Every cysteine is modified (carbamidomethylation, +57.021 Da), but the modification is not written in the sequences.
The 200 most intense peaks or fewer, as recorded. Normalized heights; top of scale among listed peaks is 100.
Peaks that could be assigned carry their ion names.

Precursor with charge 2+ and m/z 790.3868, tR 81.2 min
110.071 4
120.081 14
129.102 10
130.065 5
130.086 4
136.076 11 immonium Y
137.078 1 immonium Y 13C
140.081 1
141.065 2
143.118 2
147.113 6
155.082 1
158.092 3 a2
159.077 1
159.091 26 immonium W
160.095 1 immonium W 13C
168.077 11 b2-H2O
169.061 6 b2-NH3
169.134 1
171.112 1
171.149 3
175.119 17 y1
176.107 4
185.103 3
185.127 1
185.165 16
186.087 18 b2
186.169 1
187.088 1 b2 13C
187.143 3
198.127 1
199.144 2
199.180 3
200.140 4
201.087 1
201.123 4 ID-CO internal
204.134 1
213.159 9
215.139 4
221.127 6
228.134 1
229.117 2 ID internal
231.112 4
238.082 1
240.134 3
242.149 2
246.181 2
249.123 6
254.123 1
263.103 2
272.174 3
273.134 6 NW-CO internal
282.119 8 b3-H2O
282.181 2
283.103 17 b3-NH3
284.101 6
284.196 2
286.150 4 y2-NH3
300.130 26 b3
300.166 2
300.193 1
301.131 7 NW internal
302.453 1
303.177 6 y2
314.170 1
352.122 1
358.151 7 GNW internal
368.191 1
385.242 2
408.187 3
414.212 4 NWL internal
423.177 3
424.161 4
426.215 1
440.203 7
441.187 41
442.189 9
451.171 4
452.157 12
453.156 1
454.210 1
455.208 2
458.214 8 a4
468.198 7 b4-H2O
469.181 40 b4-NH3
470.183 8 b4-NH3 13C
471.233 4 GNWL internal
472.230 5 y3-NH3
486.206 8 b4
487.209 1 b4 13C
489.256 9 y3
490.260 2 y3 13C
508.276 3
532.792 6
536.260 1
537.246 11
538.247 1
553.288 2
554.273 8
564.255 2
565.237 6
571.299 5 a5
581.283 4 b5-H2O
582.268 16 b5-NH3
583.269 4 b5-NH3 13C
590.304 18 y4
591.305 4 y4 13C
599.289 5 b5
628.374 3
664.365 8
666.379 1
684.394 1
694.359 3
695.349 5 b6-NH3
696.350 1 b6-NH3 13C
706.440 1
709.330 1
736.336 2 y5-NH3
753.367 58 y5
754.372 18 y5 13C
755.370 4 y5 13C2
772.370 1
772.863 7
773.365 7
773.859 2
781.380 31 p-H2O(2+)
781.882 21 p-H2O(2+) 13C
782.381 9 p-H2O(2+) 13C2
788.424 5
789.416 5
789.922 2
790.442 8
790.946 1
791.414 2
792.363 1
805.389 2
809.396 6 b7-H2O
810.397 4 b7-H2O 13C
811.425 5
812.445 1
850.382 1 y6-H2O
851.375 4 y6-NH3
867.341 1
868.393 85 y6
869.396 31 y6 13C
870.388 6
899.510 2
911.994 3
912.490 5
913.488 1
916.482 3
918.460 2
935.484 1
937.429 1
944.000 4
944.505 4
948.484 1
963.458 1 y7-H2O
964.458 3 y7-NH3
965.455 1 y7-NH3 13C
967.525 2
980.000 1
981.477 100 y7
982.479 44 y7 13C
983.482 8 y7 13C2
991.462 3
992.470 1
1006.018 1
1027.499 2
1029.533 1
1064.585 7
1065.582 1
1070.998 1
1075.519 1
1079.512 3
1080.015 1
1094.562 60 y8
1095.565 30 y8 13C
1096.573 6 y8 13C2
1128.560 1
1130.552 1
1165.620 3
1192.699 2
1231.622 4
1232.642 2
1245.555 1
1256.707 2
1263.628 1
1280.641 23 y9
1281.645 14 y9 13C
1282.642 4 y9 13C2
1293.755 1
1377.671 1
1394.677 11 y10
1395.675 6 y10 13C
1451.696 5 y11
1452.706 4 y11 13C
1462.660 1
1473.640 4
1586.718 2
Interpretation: QGNWLIDYTWQR (confidence 99%)
Mods: none | Calculated mass: 1578.7579 Da | Matched intensity: 68% | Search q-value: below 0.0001 | Observed mass: 1578.759 Da | Order not fixed by the main ion series: none
Probable second peptide in the scan: VLAELEKIDDDTDTFGVDFVK (3+), giving 147.113 (y1), 213.159 (b2), 246.181 (y2), 284.196 (b3), 508.276 (y4), 664.365 (y6), 1128.560 (y10), 1473.640 (y13), 1586.718 (y14)

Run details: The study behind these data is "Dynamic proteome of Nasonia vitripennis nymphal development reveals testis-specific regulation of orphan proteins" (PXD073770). The sample was obtained from Nasonia vitripennis. The protein sample was treated with trypsin for digestion. Measurements were performed with Q Exactive HF as the instrument.